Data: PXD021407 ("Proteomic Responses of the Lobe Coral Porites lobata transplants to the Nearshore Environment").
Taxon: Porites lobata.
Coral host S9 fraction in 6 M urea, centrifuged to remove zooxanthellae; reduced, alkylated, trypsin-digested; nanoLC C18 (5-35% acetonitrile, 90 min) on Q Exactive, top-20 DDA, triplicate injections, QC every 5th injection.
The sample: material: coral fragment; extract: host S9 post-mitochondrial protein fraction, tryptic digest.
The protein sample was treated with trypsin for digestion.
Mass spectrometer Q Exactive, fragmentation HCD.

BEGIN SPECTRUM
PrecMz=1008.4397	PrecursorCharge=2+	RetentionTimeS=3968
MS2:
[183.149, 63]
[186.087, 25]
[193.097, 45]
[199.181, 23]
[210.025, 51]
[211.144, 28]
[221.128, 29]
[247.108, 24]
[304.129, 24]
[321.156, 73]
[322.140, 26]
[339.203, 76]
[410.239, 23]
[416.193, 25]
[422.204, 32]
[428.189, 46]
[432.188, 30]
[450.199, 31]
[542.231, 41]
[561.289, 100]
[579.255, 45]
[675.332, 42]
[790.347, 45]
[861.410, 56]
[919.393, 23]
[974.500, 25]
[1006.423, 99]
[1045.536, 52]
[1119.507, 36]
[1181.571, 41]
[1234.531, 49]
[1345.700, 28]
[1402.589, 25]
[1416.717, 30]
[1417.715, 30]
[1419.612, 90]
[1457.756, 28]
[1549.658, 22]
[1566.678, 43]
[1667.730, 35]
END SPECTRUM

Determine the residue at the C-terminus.
Glycine, written G.

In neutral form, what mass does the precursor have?
2014.865 Da, the result of (m/z minus 1.00728) times 2.

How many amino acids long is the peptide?
19 residues.

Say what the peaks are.
428.189 → y4+
542.231 → y5+
790.347 → y7+
919.393 → y8+
1006.423 → y9+
1119.507 → y10+
1234.531 → y11+
1419.612 → y13+
1566.678 → y14+
1667.730 → y15+
186.087 → b3+
450.199 → b5+
1402.589 → y13-NH3+
1549.658 → y14-NH3+
432.188 → b5-H2O+
579.255 → b6-H2O+
422.204 → a5+
304.129 → internal-GYT-H2O
322.140 → internal-GYT

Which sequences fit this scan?
#1 GAGYTFGQDISETFNHTNG (prob. 0.99)

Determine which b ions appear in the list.
b3 and b5.